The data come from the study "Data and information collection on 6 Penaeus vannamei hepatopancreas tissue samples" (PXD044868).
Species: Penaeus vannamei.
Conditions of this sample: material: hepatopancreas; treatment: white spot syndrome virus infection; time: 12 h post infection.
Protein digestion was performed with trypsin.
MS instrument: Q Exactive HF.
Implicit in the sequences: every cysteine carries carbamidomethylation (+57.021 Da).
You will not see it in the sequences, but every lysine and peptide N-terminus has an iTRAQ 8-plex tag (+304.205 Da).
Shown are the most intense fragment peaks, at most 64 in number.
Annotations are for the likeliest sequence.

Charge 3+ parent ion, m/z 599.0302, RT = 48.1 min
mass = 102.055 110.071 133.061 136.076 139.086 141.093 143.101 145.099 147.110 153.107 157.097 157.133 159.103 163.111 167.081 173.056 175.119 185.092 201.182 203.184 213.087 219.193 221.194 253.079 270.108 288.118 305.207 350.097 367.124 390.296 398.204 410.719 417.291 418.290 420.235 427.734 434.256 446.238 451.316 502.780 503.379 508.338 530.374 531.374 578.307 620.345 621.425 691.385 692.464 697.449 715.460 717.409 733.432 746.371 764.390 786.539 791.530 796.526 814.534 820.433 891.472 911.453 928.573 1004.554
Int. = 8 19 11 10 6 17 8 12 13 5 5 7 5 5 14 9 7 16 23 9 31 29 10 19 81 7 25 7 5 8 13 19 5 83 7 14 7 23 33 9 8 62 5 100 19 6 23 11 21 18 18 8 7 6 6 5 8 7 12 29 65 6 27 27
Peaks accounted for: immonium E at 102.055, y1 at 451.316, y2 at 508.338, b3 at 578.307, y3 at 621.425, b4 at 691.385, y4 at 692.464, y5 at 791.530, b5 at 820.433, b6 at 891.472, b7 at 1004.554
Best candidate: GTDLEAIVAIGK - 99%
Modified residues: only the fixed ones
Formula: C66[13C]14H139N19[15N]2O24
Calculated mass: 1794.0712 Da
Mass error: -1.4 ppm
Matched intensity: 26%
Cleavages seen: 9 of 11
Source protein: Putative neuroblastoma-amplified sequence-like (C7M84_009090, A0A423T7U7)